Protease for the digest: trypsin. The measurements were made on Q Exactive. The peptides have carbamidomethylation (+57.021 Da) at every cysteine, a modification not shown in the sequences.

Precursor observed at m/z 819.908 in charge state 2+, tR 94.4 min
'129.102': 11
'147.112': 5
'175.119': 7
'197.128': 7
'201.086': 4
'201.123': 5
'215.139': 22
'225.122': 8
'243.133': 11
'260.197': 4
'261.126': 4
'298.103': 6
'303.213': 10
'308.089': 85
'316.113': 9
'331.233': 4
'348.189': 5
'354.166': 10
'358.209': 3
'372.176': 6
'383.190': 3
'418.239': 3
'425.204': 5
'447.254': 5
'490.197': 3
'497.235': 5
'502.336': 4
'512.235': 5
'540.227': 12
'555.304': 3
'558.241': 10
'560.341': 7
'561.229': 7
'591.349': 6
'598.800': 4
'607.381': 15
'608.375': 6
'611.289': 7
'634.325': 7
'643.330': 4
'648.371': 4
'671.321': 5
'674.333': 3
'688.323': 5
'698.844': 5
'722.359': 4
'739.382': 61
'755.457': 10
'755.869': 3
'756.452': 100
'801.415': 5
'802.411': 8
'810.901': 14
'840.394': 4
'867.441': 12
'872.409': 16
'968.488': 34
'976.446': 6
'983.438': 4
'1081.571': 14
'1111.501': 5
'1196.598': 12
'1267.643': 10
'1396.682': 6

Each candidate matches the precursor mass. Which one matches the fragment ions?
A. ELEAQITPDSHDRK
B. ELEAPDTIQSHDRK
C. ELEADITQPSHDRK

Result: C, ELEADITQPSHDRK.

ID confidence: firm
What each peak is: {"147.112": "y1", "303.213": "y2", "418.239": "y3", "555.304": "y4", "739.382": "y6", "867.441": "y7", "968.488": "y8", "1081.571": "y9", "1196.598": "y10", "598.800": "y10++", "1267.643": "y11", "634.325": "y11++", "1396.682": "y12", "698.844": "y12++", "243.133": "b2", "372.176": "b3", "558.241": "b5", "671.321": "b6", "611.289": "b11++", "129.102": "y1-H2O", "722.359": "y6-NH3", "225.122": "b2-H2O", "354.166": "b3-H2O", "425.204": "b4-H2O", "540.227": "b5-H2O", "215.139": "a2", "643.330": "a6", "810.901": "precursor-H2O++", "201.086": "EA internal", "298.103": "EAD-H2O internal", "316.113": "EAD internal"}